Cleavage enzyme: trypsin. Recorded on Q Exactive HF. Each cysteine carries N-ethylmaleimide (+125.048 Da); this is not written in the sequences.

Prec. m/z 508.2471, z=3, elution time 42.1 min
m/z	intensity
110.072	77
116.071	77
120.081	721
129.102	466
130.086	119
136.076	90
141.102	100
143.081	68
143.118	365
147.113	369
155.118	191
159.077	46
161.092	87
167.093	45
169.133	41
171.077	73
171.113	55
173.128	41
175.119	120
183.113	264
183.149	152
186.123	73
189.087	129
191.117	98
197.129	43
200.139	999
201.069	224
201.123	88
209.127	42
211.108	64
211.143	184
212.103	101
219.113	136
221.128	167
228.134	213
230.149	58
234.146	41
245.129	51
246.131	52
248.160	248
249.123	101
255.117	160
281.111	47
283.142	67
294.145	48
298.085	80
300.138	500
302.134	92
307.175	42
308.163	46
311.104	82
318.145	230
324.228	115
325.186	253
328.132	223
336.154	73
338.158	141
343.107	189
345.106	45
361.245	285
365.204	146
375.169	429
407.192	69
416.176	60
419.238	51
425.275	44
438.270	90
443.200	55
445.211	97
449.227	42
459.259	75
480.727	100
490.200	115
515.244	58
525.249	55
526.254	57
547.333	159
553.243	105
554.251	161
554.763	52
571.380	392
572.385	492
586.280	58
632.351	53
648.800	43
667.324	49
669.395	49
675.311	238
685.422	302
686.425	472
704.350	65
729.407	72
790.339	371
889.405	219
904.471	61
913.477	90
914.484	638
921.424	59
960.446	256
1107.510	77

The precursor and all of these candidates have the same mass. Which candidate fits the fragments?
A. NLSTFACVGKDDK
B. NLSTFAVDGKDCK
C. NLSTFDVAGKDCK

B; NLSTFAVDGKDCK.

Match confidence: very strong
Fragment matches:
mz,ion
147.113,y1
375.169,y2
490.200,y3
675.311,y5
338.158,y5++
790.339,y6
889.405,y7
445.211,y7++
960.446,y8
480.727,y8++
1107.510,y9
228.134,b2
129.102,y1-H2O
130.086,y1-NH3
211.108,b2-NH3
200.139,a2
318.145,int STF-H2O
336.154,int STF
407.192,int STFA
416.176,int DGKD
120.081,Imm-F
Likely interfering peptide: VCNPIITK, 2+, precursor 506.78. Ions: y2 248.160, b2 328.132, y3 361.245, y5 571.380, y6 685.422, y7 913.477